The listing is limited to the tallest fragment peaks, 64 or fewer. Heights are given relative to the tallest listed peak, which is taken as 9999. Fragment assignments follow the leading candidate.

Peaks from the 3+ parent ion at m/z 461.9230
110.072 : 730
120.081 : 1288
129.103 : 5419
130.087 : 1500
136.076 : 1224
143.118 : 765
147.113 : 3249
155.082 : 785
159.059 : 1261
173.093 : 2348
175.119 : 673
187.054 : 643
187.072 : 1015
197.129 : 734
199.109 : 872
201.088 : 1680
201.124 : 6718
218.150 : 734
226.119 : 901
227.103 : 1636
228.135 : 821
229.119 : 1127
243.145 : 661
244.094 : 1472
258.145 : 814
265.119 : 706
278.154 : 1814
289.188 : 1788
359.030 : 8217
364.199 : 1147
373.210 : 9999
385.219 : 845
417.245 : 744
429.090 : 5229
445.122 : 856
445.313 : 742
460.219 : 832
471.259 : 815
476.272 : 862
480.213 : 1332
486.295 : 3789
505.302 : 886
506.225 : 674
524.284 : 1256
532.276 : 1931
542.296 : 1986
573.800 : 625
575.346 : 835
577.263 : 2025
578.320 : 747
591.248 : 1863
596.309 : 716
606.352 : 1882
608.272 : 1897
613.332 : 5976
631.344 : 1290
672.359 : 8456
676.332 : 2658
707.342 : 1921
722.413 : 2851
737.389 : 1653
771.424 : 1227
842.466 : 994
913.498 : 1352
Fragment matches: 147.113 [y1], 373.210 [y3], 486.295 [y4], 672.359 [y6], 771.424 [y7], 842.466 [y8], 913.498 [y9], 385.219 [b7^2], 129.103 [y1-18], 130.087 [y1-17], 258.145 [y2-18], 228.135 [int AVG]
First choice: [+43.0058]-WLKAAVGELPEK - 90%
Molecular formula: C64H102N16O18 | Mass error: -6.2 ppm | Explained intensity: 31% | Cleavages seen: 8 of 11 | Source protein: CD209 antigen (CD209, Q9NNX6) | Residues: 152-163 | Measured neutral mass: 1382.747 Da

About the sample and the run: Sampled organism(s): Homo sapiens. These are HCD spectra.